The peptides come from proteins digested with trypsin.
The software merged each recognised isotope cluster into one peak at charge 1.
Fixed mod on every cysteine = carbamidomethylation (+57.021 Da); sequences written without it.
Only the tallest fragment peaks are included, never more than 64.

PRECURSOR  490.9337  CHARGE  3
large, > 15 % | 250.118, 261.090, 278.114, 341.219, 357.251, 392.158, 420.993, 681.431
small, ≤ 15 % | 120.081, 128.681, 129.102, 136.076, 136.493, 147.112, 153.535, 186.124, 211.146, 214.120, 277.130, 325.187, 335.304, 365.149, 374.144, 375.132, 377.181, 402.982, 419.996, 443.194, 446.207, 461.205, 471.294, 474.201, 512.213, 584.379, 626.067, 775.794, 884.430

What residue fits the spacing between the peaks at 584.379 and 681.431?
The gap equals 97.052 and corresponds to proline (P), which has a residue mass of 97.053.

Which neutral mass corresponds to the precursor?
It comes to 1469.779 Da, via (m/z − 1.00728) × 3.

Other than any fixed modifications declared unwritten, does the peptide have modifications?
Modifications to report: none.

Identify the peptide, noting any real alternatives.
MEISLSEPLNPIK (prob. 0.99)

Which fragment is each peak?
681.431,y6
261.090,b2
341.219,y6++
357.251,y3
471.294,y4
443.194,b4-H2O
325.187,PLN internal
461.205,b4
147.112,y1
584.379,y5
129.102,y1-H2O

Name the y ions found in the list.
y1, y3, y4, y5 and y6.

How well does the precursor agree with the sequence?
The deviation from the calculated m/z of 490.9339 is -0.5 ppm.